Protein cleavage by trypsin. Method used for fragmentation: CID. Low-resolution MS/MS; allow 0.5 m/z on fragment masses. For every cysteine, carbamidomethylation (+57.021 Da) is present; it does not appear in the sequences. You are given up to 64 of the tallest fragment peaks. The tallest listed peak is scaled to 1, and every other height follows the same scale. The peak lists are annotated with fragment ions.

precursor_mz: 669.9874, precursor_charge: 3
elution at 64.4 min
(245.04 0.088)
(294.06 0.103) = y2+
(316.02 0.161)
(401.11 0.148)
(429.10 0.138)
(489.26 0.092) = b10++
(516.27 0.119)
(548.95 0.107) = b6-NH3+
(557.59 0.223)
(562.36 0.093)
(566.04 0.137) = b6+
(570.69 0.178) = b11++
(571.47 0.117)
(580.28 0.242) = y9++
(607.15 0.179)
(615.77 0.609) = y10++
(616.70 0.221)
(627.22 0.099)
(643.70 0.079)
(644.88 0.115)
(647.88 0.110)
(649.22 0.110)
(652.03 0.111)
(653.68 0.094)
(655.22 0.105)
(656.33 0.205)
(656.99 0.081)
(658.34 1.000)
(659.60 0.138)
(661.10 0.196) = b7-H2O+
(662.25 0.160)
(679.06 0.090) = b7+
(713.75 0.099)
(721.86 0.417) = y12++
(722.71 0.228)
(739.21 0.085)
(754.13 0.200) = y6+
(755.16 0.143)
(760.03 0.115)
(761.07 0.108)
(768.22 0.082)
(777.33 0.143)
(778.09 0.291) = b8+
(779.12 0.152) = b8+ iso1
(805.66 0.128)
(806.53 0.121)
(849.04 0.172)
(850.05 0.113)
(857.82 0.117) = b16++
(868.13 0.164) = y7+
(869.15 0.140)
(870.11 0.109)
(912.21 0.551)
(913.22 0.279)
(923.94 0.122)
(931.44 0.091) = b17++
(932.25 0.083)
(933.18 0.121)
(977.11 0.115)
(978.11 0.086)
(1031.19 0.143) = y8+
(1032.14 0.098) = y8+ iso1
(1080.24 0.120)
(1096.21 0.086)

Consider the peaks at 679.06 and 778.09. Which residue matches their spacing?
Gap of 99.03 observed, consistent with residue mass 99.07 for valine (V).

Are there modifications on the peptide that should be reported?
No modification to report.

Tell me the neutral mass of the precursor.
Multiplying (m/z − 1.00728) by 3 gives a neutral mass of 2006.940 Da.

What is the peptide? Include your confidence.
1. GSGSNYIVAQYNSPFEFK, confident, 99%

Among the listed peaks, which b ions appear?
b6, b7, b8, b10, b11, b16 and b17.